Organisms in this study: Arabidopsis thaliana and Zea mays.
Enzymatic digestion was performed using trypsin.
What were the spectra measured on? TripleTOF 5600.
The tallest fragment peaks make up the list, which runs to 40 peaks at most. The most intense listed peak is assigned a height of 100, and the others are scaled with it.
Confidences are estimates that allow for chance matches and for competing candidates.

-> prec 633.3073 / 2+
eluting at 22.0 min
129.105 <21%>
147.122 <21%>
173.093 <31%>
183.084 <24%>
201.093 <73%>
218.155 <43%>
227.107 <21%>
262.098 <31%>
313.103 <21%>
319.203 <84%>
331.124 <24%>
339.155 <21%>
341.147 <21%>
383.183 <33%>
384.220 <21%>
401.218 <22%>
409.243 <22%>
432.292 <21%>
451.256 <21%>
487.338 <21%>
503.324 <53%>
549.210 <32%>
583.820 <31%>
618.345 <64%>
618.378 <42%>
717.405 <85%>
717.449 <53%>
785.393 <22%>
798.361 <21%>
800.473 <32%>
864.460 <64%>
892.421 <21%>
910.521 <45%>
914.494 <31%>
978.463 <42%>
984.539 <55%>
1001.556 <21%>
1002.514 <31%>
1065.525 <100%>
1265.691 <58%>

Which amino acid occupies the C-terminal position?
Lysine, i.e. K.

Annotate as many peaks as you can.
129.105 [y1-H2O] | 173.093 [a2] | 183.084 [b2-H2O] | 201.093 [b2] | 218.155 [y2] | 319.203 [y3] | 331.124 [int. ESN] | 432.292 [y4] | 503.324 [y5] | 549.210 [b5] | 618.345 [y6] | 717.405 [y7] | 800.473 [y8-CH4SO] | 864.460 [y8] | 914.494 [y9-CH4SO] | 978.463 [y9] | 1065.525 [y10]

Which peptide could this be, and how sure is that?
AESNM(ox)VDALTAK
Estimated confidence: 99%

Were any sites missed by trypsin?
No missed sites.

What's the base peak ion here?
Assignment for m/z 1065.525: y10, i.e. the last 10 residues (SNMVDALTAK), charge 1+.

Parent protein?
Golgin candidate 1 (LOC100382765, A0A1D6NCP2, Zea mays), residues 336 to 347 (other genes whose proteins hold it: 1).